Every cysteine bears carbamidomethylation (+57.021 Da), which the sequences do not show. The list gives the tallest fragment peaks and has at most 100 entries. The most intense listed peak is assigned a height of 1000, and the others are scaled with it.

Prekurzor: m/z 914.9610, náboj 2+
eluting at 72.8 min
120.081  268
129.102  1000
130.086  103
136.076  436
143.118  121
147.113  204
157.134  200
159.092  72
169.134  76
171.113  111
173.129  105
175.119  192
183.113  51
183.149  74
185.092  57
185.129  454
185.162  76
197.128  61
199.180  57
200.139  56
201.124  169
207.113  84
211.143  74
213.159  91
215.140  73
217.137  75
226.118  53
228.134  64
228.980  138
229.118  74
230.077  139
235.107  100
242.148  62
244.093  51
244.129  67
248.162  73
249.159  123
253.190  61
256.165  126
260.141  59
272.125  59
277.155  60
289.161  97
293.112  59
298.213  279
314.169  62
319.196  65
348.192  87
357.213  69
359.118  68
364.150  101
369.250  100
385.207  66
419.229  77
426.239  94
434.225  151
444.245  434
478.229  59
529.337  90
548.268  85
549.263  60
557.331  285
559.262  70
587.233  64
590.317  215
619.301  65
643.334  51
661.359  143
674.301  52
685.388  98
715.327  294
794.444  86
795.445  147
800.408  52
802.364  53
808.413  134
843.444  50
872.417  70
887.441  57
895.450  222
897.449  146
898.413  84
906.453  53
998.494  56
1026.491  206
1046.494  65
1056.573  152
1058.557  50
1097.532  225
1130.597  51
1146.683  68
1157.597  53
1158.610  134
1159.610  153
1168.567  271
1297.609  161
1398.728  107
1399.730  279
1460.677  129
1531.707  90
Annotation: 147.113 (y1 +K) | 248.162 (y2 +T) | 319.196 (y3 +A) | 434.225 (y4 +D) | 590.317 (y6 +GV) | 808.413 (y8 +FA) | 895.450 (y9 +S) | 1026.491 (y10 +M) | 1097.532 (y11 +A) | 549.263 (y11++) | 1297.609 (y13 +EA) | 1460.677 (y14 +Y) | 1531.707 (y15 +A) | 185.129 (b2 +LA) | 298.213 (b3 +L) | 369.250 (b4 +A) | 661.359 (b6 +YE) | 1168.567 (b11) | 129.102 (y1-H2O) | 130.086 (y1-NH3) | 157.134 (a2) | 906.453 (prec-NH3++) | 228.134 (internal-AGV) | 256.165 (internal-ALA) | 272.125 (internal-EAA) | 348.192 (internal-LAY) | 364.150 (internal-AYE) | 419.229 (internal-ALAY) | 120.081 (F immonium) | 136.076 (Y immonium)
Suggested sequence: LALAYEAAMSFAGVDATK
Estimated probability: 99%
Runners-up: -
Mods: none | Calculated monoisotopic mass: 1827.9077 Da | Precursor mass error: -0.1 ppm | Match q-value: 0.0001 | Precursor neutral mass: 1827.907 Da | Residues whose order the peaks leave open: L1-A2, G13-V14

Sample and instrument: Sample details: organism: Metallosphaera javensis; material: whole cells; treatment: none (host monoculture). Digest: trypsin. Instrument = Orbitrap Exploris 480; fragmentation = HCD.